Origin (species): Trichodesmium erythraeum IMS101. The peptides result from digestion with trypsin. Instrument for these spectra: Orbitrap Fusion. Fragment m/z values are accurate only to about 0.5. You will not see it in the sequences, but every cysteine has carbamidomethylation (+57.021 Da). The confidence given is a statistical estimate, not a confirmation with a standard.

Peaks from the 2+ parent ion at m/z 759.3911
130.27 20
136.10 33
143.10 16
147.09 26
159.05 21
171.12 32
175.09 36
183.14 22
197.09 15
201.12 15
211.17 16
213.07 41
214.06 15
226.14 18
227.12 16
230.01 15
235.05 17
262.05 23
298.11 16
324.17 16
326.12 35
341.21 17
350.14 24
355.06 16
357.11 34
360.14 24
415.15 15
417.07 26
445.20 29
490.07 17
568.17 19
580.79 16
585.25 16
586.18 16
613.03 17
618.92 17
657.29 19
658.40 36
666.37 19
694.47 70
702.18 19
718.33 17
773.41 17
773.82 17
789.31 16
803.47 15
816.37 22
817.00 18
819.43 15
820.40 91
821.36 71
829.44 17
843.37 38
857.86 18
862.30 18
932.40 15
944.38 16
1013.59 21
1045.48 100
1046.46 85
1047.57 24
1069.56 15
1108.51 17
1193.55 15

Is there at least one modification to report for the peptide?
No, there is none to report.

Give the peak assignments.
y1 +R (175.09), y2 +S (262.05), y7 (820.40), y9 +PQ (1045.48), b2 +IP (211.17), b3 +D (326.12), a2 (183.14), a3 (298.11), a4 (445.20), y9 iso1 (1046.46)

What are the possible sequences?
IPDFPQPTFNVSR (confidence 0.99)

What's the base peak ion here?
Peak at m/z 1045.48, assigned y9: the last 9 residues (PQPTFNVSR), charge 1+.